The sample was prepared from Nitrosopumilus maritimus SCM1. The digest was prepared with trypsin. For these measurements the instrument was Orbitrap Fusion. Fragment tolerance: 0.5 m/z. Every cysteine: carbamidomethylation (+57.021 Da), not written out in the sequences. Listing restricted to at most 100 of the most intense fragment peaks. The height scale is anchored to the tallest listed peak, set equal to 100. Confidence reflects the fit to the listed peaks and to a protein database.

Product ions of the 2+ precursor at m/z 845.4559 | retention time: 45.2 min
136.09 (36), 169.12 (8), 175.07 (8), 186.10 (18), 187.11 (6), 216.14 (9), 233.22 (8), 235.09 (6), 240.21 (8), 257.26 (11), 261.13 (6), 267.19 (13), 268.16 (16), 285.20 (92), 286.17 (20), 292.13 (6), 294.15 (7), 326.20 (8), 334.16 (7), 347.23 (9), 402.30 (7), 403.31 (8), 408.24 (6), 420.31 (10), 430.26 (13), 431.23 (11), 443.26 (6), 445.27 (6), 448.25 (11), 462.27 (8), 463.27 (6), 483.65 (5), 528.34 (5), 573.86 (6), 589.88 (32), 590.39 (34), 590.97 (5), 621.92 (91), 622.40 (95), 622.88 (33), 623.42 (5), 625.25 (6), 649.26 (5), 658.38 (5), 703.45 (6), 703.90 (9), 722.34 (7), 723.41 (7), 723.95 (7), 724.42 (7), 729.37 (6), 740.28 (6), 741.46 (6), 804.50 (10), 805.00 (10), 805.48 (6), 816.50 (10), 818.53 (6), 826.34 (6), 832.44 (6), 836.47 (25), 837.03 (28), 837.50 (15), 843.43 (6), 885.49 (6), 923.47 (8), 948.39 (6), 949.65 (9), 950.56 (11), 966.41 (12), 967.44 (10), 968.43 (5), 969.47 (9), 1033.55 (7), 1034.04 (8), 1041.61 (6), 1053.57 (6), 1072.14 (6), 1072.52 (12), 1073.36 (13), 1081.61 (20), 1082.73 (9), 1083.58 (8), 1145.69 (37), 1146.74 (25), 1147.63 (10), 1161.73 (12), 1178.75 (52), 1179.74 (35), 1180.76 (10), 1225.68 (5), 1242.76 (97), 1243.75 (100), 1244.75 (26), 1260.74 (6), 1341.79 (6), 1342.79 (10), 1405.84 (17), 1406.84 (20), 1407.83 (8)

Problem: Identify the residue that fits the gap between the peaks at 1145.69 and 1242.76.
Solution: The gap is 97.07, which matches proline (P), residue mass 97.05.

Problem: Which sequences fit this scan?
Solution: QGVYPPVNILM[+15.9949]SLSR (98%)

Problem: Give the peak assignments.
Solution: Imm-Y 136.09, b2-NH3 169.12, y1 175.07, b2 186.10, a3 257.26, b3-H2O 267.19, b3-NH3 268.16, b3 285.20, a4 420.31, b4-H2O 430.26, y4-NH3 445.27, b4 448.25, y4 462.27, b5-NH3 528.34, y11++ 621.92, b6-NH3 625.25, y12++ 703.45, y6 722.34, b7-NH3 724.42, b7 741.46, y7-NH3 818.53, p-H2O++ 836.47, y8 949.65, b9-H2O 950.56, b10 1081.61, b10 iso1 1082.73, y10 1145.69, y10 iso1 1146.74, y11-NH3 1225.68, y11 1242.76, y12 1405.84

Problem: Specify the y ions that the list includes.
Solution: y1, y4, y6, y8, y10, y11 and y12.

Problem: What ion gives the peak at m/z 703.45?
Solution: The ion at m/z 703.45 is y12++, corresponding to the last 12 residues (YPPVNILMSLSR), charge 2+.

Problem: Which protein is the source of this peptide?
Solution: A-type ATP synthase subunit B (atpB, A9A2Q9), residues 340 to 354.

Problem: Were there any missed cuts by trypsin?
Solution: Missed sites: 0.